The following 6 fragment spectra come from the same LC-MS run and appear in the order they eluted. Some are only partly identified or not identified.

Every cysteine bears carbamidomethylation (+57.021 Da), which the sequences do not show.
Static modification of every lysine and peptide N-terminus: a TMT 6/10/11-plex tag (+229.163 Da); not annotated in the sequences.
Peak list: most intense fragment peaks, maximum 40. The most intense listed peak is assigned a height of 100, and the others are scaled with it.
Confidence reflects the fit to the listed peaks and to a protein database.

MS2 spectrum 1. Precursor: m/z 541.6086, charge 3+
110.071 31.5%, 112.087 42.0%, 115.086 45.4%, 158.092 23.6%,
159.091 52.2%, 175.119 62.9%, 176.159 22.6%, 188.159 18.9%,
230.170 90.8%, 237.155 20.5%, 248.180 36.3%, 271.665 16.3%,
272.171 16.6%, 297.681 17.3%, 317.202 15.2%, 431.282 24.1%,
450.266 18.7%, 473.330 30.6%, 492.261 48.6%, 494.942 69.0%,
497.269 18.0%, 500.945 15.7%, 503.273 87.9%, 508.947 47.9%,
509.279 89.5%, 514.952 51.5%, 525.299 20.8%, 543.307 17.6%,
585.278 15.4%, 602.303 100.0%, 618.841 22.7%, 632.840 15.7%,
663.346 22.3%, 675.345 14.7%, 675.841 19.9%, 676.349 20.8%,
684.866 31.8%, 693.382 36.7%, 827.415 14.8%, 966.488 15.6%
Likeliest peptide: SRS[Phospho]PQRPGWSR [confident]
Calculated monoisotopic mass: 1621.8041 Da
Bonds covered: 5 of 10
From protein: Serine/arginine repetitive matrix protein 2 (SRRM2, Q9UQ35)
Neutral mass: 1621.804 Da
Residues the ladder does not order: P4-R6, P7-S10
Fragment ions:
| m/z | ion |
|---|---|
| 112.087 | immonium R-NH3 |
| 158.092 | y1-NH3 |
| 159.091 | immonium W |
| 175.119 | y1 |
| 230.170 | whole tag |
| 237.155 | b2^2 |
| 271.665 | b3-H3PO4^2 |
| 317.202 | b1 |
| 492.261 | y8^2 |
| 508.947 | p-H3PO4^3 |
| 585.278 | y5-NH3 |
| 602.303 | y5 |
| 966.488 | y8-NH3 |

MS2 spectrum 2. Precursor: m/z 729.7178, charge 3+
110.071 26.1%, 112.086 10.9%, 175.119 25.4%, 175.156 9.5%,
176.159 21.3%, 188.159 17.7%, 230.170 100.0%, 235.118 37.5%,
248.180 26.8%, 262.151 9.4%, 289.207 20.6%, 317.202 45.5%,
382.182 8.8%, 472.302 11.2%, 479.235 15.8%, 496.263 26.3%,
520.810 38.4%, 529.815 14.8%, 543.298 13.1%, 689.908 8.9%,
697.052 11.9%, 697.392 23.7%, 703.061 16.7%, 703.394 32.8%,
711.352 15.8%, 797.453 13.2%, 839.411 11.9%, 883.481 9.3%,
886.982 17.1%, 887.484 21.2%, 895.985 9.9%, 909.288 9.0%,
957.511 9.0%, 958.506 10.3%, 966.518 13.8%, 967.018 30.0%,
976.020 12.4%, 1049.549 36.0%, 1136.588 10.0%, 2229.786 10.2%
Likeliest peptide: SPEAKS[Phospho]PLQSQPHSR [confident]
Calculated monoisotopic mass: 2186.1251 Da
Bonds covered: 8 of 14
From protein: Ena/VASP-like protein (EVL, Q9UI08)
Neutral mass: 2186.132 Da
Residues the ladder does not order: P2-E3, A4-S6, P7-L8, S10-Q11, P12-H13
Fragment ions:
| m/z | ion |
|---|---|
| 110.071 | immonium H |
| 112.086 | immonium R-NH3 |
| 175.119 | y1 |
| 230.170 | whole tag |
| 235.118 | internal-PH |
| 262.151 | y2 |
| 289.207 | a1 |
| 317.202 | b1 |
| 382.182 | y3-NH3 |
| 479.235 | y4-NH3 |
| 496.263 | y4 |
| 520.810 | b6-H3PO4^2 |
| 543.298 | b3 |
| 689.908 | b9-H3PO4^2 |
| 697.052 | p-H3PO4^3 |
| 697.392 | p-H3PO4^3 13C |
| 711.352 | y6 |
| 797.453 | b11-H3PO4^2 |
| 839.411 | y7 |
| 886.982 | y14-H3PO4^2 |
| 887.484 | y14-H3PO4^2 13C |
| 1049.549 | y9 |

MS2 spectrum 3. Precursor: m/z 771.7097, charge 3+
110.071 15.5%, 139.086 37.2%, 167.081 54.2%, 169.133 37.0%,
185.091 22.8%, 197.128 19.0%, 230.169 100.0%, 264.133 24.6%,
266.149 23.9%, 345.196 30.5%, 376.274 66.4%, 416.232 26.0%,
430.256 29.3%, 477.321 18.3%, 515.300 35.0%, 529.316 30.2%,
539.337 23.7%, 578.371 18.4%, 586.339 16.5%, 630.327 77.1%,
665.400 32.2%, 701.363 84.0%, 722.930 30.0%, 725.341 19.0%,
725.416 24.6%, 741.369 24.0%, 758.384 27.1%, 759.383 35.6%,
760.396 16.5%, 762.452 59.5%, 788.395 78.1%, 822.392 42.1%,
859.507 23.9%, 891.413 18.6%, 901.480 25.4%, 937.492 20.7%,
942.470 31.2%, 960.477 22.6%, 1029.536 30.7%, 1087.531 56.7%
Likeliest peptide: DALGDSLQVPVS[Phospho]PSSTTSSR [confident]
Calculated monoisotopic mass: 2312.1100 Da
Bonds covered: 10 of 19
From protein: PALM2-AKAP2 fusion protein (PALM2AKAP2, Q9Y2D5)
Neutral mass: 2312.107 Da
Residues the ladder does not order: V9-S12, S14-R20
Fragment ions:
| m/z | ion |
|---|---|
| 230.169 | whole tag |
| 345.196 | b1 |
| 416.232 | b2 |
| 529.316 | b3 |
| 586.339 | b4 |
| 701.363 | b5 |
| 725.341 | y7 |
| 760.396 | a6 |
| 788.395 | b6 |
| 822.392 | y8 |
| 891.413 | y9-H3PO4 |
| 901.480 | b7 |
| 1029.536 | b8 |
| 1087.531 | y11-H3PO4 |

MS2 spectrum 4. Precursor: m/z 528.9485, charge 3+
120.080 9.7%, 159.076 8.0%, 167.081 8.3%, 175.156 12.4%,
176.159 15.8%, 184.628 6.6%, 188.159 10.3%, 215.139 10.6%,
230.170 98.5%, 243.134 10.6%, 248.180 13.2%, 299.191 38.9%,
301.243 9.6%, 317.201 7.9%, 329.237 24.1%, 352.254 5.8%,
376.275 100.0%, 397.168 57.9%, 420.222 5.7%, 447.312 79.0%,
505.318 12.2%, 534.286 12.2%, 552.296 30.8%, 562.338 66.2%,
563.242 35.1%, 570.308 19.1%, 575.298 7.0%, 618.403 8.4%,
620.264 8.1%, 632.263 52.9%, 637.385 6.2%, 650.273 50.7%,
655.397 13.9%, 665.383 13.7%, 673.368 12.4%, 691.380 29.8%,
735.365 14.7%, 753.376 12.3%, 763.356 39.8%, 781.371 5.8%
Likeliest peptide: S[Phospho]PSSLLEDAK [confident]
Calculated monoisotopic mass: 1583.8213 Da
Bonds covered: 6 of 9
From protein: Tyrosine-protein kinase ABL2 (ABL2, P42684)
Neutral mass: 1583.824 Da
Residues the ladder does not order: P2-L5
Fragment ions:
| m/z | ion |
|---|---|
| 215.139 | internal-LE-CO |
| 230.170 | whole tag |
| 243.134 | internal-LE |
| 376.275 | y1 |
| 397.168 | b1 |
| 447.312 | y2 |
| 562.338 | y3 |
| 563.242 | b3-H2O |
| 570.308 | b4-H3PO4 |
| 650.273 | b4-H2O |
| 673.368 | y4-H2O |
| 691.380 | y4 |
| 753.376 | a5 |
| 763.356 | b5-H2O |
| 781.371 | b5 |

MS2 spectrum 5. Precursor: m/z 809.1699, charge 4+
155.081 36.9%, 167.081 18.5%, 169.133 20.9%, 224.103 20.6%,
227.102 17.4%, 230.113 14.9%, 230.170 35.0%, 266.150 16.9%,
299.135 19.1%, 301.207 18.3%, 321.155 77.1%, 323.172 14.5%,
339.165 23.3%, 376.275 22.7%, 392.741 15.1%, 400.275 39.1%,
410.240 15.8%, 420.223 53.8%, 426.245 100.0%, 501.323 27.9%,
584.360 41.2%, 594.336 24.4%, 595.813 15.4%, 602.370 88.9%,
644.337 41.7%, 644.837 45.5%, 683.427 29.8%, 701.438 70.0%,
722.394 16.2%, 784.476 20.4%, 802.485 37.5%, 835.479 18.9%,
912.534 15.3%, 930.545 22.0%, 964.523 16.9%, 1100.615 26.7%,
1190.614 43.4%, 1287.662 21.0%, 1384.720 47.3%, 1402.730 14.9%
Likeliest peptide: AVTTVTQSTPVPGPSVPPPEELQVS[Phospho]PGPR [confident]
Calculated monoisotopic mass: 3232.6584 Da
Bonds covered: 8 of 28
From protein: Host cell factor 1 (HCFC1, P51610)
Neutral mass: 3232.650 Da
Residues the ladder does not order: S8-S25, P26-R29
Fragment ions:
| m/z | ion |
|---|---|
| 155.081 | internal-PG |
| 227.102 | internal-PE |
| 230.113 | internal-TQ |
| 230.170 | whole tag |
| 301.207 | b1 |
| 339.165 | internal-PGPS |
| 400.275 | b2 |
| 426.245 | y4 |
| 501.323 | b3 |
| 584.360 | b4-H2O |
| 594.336 | y6-H3PO4 |
| 595.813 | y11-H3PO4^2 |
| 602.370 | b4 |
| 644.337 | y12-H3PO4^2 |
| 644.837 | y12-H3PO4^2 13C |
| 683.427 | b5-H2O |
| 701.438 | b5 |
| 722.394 | y7-H3PO4 |
| 784.476 | b6-H2O |
| 802.485 | b6 |
| 835.479 | y8-H3PO4 |
| 912.534 | b7-H2O |
| 930.545 | b7 |
| 964.523 | y9-H3PO4 |
| 1100.615 | b9-H2O |
| 1190.614 | y11-H3PO4 |
| 1287.662 | y12-H3PO4 |
| 1384.720 | y13-H3PO4 |

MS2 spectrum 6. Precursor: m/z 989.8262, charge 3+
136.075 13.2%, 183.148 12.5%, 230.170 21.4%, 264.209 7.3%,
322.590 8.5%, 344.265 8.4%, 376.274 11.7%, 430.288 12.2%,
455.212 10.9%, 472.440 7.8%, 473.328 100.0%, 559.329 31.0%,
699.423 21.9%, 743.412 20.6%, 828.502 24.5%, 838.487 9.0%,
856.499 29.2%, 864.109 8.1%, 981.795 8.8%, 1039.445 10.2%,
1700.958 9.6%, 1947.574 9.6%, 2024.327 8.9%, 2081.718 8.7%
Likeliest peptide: LSEPSLPIEDSQDLYNAS[Phospho]PEPK [likely] / LSEPSLPIEDS[Phospho]QDLYNASPEPK [unlikely] / LSEPSLPIEDSQDLY[Phospho]NASPEPK [unlikely]
Too few site-determining ions to place the modification firmly.
From protein: Claspin (CLSPN, Q9HAW4)
Neutral mass: 2966.457 Da
Fragment ions (best match):
| m/z | ion |
|---|---|
| 136.075 | immonium Y |
| 230.170 | whole tag |
| 376.274 | y1 |
| 430.288 | b2 |
| 455.212 | internal-PIED |
| 473.328 | y2 |
| 559.329 | b3 |
| 699.423 | y4 |
| 743.412 | b5 |
| 828.502 | a6 |
| 838.487 | b6-H2O |
| 856.499 | b6 |

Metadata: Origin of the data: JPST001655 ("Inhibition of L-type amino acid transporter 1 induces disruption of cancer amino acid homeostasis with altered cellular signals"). Source organism: Homo sapiens. The sample: material: biliary tract cancer cells; strain: KKU-100; time: 30 min; extract: Fe(III)-IMAC phosphopeptide enrichment. Proteins were subjected to digestion with trypsin. Acquisition was done on Q Exactive.